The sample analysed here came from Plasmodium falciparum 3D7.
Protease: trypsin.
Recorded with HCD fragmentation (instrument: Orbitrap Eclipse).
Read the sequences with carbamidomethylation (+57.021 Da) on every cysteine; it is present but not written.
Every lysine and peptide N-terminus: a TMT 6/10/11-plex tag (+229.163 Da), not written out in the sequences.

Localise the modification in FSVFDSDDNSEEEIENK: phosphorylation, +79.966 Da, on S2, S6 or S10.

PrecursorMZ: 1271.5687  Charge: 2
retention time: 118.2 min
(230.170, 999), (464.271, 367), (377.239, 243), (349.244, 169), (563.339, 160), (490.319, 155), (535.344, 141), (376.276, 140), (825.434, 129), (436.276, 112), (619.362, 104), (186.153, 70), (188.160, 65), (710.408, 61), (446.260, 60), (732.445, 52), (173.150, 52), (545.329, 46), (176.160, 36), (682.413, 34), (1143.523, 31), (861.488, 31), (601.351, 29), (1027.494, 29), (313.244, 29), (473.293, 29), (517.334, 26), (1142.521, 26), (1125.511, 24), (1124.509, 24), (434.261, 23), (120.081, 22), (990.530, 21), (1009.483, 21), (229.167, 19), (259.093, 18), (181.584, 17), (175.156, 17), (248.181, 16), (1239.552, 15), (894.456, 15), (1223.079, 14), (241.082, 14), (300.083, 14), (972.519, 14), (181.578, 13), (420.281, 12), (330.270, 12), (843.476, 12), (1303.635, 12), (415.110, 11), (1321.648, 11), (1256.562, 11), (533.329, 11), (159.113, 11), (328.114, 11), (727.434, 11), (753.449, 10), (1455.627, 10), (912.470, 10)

S10, not S6, is consistent with b7 at 1027.494, b8 at 1142.521 and b9 at 1256.562. There is a fit between b2 at 464.271, b3 at 563.339 and b5 at 825.434 and S10, and none between b2 at 464.271, b3 at 563.339 and b5 at 825.434 and S2. So it is S10: FSVFDSDDNS(+79.97)EEEIENK.

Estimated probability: 99%
Ions assigned:
376.276  y1
490.319  y2
619.362  y3
732.445  y4
861.488  y5
990.530  y6
377.239  b1
464.271  b2
563.339  b3
710.408  b4
825.434  b5
912.470  b6
1027.494  b7
1142.521  b8
1256.562  b9
473.293  y2-NH3
601.351  y3-H2O
843.476  y5-H2O
972.519  y6-H2O
446.260  b2-H2O
545.329  b3-H2O
894.456  b6-H2O
1009.483  b7-H2O
1124.509  b8-H2O
349.244  a1
436.276  a2
535.344  a3
682.413  a4
241.082  internal EE-H2O
259.093  internal EE
120.081  Imm-F
230.170  tag ion
1125.511  b8-H2O isotope
1143.523  b8 isotope